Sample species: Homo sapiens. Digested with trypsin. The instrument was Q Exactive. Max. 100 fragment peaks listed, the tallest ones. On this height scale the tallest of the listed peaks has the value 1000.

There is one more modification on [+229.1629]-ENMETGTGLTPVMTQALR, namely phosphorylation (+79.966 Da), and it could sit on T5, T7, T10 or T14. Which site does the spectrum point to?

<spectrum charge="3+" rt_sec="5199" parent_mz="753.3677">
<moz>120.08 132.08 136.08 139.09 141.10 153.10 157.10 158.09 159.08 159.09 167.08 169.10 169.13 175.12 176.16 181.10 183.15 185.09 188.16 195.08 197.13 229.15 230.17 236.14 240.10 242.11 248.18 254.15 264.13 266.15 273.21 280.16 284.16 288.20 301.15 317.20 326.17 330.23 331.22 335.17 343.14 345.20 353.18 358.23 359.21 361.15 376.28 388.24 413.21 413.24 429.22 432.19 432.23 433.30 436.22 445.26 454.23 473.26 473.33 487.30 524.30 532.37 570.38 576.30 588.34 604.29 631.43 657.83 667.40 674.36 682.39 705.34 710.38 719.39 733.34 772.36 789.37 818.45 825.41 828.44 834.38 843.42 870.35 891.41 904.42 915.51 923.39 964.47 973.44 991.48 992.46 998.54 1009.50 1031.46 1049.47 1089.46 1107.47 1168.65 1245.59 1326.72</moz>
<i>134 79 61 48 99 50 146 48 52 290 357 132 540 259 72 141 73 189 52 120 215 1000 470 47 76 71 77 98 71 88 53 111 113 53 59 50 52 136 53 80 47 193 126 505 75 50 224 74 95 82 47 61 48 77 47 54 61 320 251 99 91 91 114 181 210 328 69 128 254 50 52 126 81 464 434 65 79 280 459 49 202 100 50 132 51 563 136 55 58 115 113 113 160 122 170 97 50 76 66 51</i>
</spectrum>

Site: T10. Peptide: [+229.1629]-ENMETGTGLT[+79.9663]PVMTQALR. b7 at 992.46 and b8 at 1049.47 can be matched with the modification on T10, but not with it on T7. Take y6 at 719.39, y7 at 818.45 and y8 at 915.51: this evidence fits T10 and not T14. Looking at b5 at 834.38, b6 at 891.41 and b8 at 1049.47, the match is with T10, not with T5.

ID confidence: 90%
Fragment matches: 915.51 y8; 230.17 whole tag; 719.39 y6; 733.34 b4; 604.29 b3; 473.26 b2; 818.45 y7; 175.12 y1; 588.34 y5; 834.38 b5; 576.30 a3; 1049.47 b8; 891.41 b6; 705.34 a4; 1031.46 b8-H2O; 992.46 b7; 998.54 y9-H3PO4; 487.30 y4; 1168.65 y11-H3PO4; 359.21 b1; 1245.59 b10-H3PO4; 432.19 MTQA internal; 301.15 TQA internal; 445.26 a2; 331.22 a1; 288.20 y2; 1326.72 y13-H3PO4; 361.15 MTQ internal; 158.09 y1-NH3; 343.14 MTQ-H2O internal; 429.22 PVMT internal